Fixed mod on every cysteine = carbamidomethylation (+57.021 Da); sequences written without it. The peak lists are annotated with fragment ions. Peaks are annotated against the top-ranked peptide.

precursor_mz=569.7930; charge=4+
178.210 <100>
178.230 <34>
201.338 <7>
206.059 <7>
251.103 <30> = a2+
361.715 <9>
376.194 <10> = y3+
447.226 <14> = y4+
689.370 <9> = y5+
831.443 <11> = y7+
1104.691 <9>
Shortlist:
- DYYSLIK(gg)MVFAAAK(gg)ASNR (very weak)

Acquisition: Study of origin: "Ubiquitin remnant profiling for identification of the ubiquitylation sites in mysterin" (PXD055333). Origin (species): Homo sapiens. Sample conditions: strain: HEK293T; material: cells; genotype: mysterin RING finger and RZ finger mutant (H4014N/H4509A) overexpression; extract: K-ε-GG ubiquitin remnant peptide enrichment. Peptides were produced with trypsin as the protease. Mass spectrometer Orbitrap Fusion Lumos, fragmentation HCD.